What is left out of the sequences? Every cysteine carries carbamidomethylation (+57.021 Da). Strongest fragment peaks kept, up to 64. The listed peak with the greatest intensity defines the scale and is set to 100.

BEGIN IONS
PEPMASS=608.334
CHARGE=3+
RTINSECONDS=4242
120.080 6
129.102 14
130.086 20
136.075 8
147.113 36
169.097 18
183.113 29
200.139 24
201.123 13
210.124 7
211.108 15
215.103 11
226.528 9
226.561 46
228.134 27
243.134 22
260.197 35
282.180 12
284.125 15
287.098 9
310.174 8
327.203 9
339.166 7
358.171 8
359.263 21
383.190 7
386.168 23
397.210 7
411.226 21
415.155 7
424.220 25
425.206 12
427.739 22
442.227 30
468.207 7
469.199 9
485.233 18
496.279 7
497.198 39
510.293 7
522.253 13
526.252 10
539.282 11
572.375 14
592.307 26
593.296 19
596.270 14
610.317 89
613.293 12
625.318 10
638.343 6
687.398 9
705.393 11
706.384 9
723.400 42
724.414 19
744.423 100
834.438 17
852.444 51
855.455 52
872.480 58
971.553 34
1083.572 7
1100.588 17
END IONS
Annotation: 129.102 [y(1)-18] | 130.086 [y(1)-17] | 147.113 [y(1)] | 169.097 [int(PA)] | 200.139 [a(2)] | 210.124 [b(2)-18] | 211.108 [b(2)-17] | 215.103 [int(VD)] | 228.134 [b(2)] | 243.134 [int(IE)] | 260.197 [y(2)] | 282.180 [int(PAI)] | 284.125 [int(DPA)] | 287.098 [int(GDN)] | 310.174 [b(3)-17] | 327.203 [b(3)] | 359.263 [y(3)] | 383.190 [int(VDPA)] | 386.168 [int(GDNV)] | 397.210 [int(DPAI)] | 415.155 [int(QGDN)] | 424.220 [b(4)-18] | 425.206 [b(4)-17] | 427.739 [y(8)-18^2] | 442.227 [b(4)] | 510.293 [int(PAIEV)] | 522.253 [b(5)-17] | 539.282 [b(5)] | 572.375 [y(5)] | 592.307 [b(6)-18] | 593.296 [b(6)-17] | 610.317 [b(6)] | 687.398 [y(6)] | 705.393 [b(7)-18] | 706.384 [b(7)-17] | 723.400 [b(7)] | 744.423 [y(7)] | 834.438 [b(8)-18] | 852.444 [b(8)] | 855.455 [y(8)-17] | 872.480 [y(8)] | 971.553 [y(9)] | 1083.572 [y(10)-17] | 1100.588 [y(10)]
Proposed peptide: QVVDPAIEVQGDNVVIK [very strong, 99%]
Elemental formula: C80H135N21O27
Calculated mass: 1821.9836 Da
Share of listed intensity explained: 78%
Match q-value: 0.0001
Source protein: ABC-type dipeptide transport system, periplasmic component (Ferpe_0761, H9UBI5)
Position in protein: 178-194
Residues whose order the peaks leave open: Q1-V2, N13-V14

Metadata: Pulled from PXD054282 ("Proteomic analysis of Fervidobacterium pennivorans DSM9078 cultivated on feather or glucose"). Sample organism: Fervidobacterium pennivorans DSM 9078. Sample conditions: strain: DSM 9078; genome: CP003260. Peptides were produced with trypsin as the protease. The instrument was Orbitrap Exploris 480.